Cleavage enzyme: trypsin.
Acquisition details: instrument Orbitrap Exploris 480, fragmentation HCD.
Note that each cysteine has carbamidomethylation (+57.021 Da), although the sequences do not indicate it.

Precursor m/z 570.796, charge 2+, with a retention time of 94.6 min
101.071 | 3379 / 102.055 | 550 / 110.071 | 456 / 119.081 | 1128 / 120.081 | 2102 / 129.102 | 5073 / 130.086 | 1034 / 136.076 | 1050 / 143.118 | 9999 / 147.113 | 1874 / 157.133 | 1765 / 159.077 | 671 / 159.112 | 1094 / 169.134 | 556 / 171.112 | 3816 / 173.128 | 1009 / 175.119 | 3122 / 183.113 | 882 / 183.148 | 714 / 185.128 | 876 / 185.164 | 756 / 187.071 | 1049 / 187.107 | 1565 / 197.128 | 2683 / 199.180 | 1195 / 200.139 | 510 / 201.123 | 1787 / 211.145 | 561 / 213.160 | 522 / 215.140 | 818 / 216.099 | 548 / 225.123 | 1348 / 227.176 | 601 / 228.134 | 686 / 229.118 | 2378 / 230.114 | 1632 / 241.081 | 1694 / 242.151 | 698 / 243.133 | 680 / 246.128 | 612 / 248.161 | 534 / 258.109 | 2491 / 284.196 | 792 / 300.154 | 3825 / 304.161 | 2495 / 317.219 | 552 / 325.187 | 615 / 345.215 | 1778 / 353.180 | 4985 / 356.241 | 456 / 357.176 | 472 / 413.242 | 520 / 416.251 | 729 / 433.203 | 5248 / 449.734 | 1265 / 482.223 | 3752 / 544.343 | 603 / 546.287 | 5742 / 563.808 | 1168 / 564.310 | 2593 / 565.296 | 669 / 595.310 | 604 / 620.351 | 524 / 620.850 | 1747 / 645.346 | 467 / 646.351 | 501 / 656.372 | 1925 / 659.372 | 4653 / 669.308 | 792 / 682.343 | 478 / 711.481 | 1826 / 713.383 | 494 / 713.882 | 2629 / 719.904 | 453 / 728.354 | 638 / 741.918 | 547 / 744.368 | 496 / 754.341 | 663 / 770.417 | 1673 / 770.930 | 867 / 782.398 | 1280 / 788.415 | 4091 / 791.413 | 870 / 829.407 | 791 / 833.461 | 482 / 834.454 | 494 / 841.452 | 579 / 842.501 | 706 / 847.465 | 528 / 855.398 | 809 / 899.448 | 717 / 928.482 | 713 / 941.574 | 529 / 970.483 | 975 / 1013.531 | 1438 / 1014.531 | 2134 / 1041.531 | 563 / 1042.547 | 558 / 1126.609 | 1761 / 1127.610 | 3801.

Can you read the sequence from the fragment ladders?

The precursor ion (m/z 570.796, charge 2+) has a neutral mass of 1139.577 Da.

Series: y; read from: C-terminus; start: water plus a proton (19.018):
y1 175.119: +156.101 = R
y2 304.161: +129.042 = E
y3 433.203: +129.042 = E
y4 546.287: +113.084 = L/I
y5 659.372: +113.085 = L/I
y6 788.415: +129.043 = E
Whole peptide (MH+) minus the last y ion: 352.17 = a stretch of undetermined residues

Reading the b ions from the N-terminus, with a proton (1.007) as the start:
b ion 225.123: +224.116 = a stretch of undetermined residues
b ion 353.180: +128.057 = Q
b ion 482.223: +129.043 = E
b ion 595.310: +113.087 = L/I

Result: [224.116 Da]QELLEER, incomplete where a mass is shown. Each L may be isoleucine.

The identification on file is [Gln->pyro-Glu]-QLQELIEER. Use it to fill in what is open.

224.116 = [Gln->pyro-Glu]-QL (calculated 224.116)
Calculated mass 1139.582 Da; observed 1139.577 Da.

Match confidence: 99%
Marked peaks: imm(Q) (101.071), imm(E) (102.055), y1 (175.119), a2 (197.128), b2 (225.123), y2 (304.161), a3 (325.187), b3 (353.180), y3 (433.203), y7-H2O²⁺ (449.734), b4 (482.223), y4 (546.287), b5 (595.310), y5 (659.372), y6 (788.415), y7-NH3 (899.448)